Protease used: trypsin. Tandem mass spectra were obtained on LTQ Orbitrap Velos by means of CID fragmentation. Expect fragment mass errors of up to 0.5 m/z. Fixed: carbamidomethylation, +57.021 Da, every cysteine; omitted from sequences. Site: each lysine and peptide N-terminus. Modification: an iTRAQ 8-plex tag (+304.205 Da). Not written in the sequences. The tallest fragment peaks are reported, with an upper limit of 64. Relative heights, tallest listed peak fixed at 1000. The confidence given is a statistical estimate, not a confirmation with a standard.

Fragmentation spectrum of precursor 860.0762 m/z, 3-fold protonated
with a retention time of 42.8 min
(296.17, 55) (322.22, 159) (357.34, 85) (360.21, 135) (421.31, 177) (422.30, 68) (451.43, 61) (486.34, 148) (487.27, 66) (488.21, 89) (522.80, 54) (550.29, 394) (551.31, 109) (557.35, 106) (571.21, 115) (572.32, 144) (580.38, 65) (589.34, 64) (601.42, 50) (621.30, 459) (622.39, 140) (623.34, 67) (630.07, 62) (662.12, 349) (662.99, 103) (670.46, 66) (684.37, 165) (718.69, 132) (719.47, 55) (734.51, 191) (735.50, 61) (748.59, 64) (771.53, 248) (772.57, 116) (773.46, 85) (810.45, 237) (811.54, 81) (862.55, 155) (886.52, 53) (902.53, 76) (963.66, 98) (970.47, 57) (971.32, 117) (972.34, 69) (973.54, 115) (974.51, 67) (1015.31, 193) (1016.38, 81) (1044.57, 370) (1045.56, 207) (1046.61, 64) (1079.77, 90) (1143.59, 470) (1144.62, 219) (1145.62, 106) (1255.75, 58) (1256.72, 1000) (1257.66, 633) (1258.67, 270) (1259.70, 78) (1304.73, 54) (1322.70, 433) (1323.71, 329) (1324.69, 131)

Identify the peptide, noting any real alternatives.
DCTEYAVLPM[Oxidation]DGATLAEVM[Oxidation]R [very strong]

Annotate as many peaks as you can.
- b8, 1256.72
- b8 isotope, 1257.66
- b7, 1143.59
- y5, 621.30
- y12, 1322.70
- y4, 550.29
- b6, 1044.57
- y12++, 662.12
- y12 isotope, 1323.71
- b4, 810.45
- b7 isotope, 1144.62
- b6 isotope, 1045.56
- b16++, 1015.31
- y6, 734.51
- y3, 421.31
- y2, 322.22
- b7++, 572.32
- y5 isotope, 622.39
- y13++, 718.69
- b5, 973.54
- y4 isotope, 551.31
- y9, 963.66
- b17++, 1079.77
- b4 isotope, 811.54
- y3 isotope, 422.30
- b5 isotope, 974.51
- b2, 580.38
- y6 isotope, 735.50
- b15-H2O++, 970.47
- y12-H2O, 1304.73
- b6++, 522.80